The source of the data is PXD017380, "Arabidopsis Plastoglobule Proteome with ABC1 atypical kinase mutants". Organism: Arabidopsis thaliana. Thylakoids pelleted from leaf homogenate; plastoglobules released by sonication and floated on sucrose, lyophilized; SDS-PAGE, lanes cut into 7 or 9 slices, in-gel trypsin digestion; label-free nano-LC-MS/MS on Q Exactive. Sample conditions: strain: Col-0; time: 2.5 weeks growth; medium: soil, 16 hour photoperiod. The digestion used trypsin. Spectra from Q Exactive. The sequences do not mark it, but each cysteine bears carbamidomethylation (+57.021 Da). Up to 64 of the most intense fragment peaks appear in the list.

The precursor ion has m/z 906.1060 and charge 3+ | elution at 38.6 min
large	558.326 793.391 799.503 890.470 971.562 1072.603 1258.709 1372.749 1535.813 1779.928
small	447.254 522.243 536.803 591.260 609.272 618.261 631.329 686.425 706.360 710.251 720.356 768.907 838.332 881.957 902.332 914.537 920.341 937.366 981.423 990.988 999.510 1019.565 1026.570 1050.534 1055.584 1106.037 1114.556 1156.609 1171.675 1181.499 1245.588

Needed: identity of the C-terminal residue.
Lysine, K.

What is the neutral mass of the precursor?
2715.296 Da, i.e. (m/z − 1.00728) × 3.

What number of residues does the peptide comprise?
The peptide is 23 residues long.

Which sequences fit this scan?
VQNM(ox)ETW(diox)PFYNSVTGDIKPLNSK (confidence 0.90)

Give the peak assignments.
1072.603,y10
890.470,y16(2+)
558.326,y5
1779.928,y16
1372.749,y13
1258.709,y12
1535.813,y14
971.562,y9
799.503,y7
686.425,y6
881.957,y16-NH3(2+)
1171.675,y11
536.803,y10(2+)
937.366,b7
990.988,y17-NH3(2+)
1181.499,b9
1114.556,y19(2+)
999.510,y17(2+)
1055.584,y10-NH3
914.537,y8
1106.037,y19-NH3(2+)
618.261,b5
920.341,b7-NH3
609.272,PFYNS internal

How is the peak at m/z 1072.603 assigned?
m/z 1072.603: y10, the last 10 residues (TGDIKPLNSK), charge 1+.

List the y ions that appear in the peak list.
y5, y6, y7, y8, y9, y10, y11, y12, y13, y14, y16, y17 and y19.

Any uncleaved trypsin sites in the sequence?
None present.

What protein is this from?
Probable plastid-lipid-associated protein 4, chloroplastic (PAP4, Q9LU85), residues 160 to 182; the same sequence is also encoded elsewhere (other genes: 3).